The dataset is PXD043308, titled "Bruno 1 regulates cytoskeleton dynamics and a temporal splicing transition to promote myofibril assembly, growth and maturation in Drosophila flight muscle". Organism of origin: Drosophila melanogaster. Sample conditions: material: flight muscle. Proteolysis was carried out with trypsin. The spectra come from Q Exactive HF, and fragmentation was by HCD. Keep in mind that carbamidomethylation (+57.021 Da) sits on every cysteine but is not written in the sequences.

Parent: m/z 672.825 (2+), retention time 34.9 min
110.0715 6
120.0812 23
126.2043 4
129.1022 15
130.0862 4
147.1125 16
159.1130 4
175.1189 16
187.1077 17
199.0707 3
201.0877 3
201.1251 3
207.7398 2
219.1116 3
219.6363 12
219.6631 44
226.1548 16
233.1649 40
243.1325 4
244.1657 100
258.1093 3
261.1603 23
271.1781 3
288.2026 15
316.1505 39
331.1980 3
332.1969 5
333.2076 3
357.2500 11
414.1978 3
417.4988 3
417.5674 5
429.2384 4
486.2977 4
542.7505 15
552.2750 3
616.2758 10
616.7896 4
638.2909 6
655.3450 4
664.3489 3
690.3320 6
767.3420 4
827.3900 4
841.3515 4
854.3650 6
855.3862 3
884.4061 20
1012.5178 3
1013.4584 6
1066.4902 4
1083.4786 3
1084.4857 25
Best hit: LFAEGHTEESPK (confidence 99%)
Calculated monoisotopic mass: 1343.6357 Da | Share of listed intensity explained: 60% | Bond coverage: 9 of 11
Peak identities:
- 110.0715: imm H
- 120.0812: imm F
- 129.1022: y1-H2O
- 130.0862: y1-NH3
- 147.1125: y1
- 201.0877: internal AE
- 219.1116: internal FA
- 226.1548: y2-H2O
- 233.1649: a2
- 244.1657: y2
- 258.1093: internal AEG
- 261.1603: b2
- 331.1980: y3
- 332.1969: b3
- 414.1978: y7(2+)
- 542.7505: y10(2+)
- 616.2758: y11(2+)
- 690.3320: y6
- 827.3900: y7
- 884.4061: y8
- 1013.4584: y9
- 1066.4902: y10-H2O
- 1083.4786: b10-H2O
- 1084.4857: y10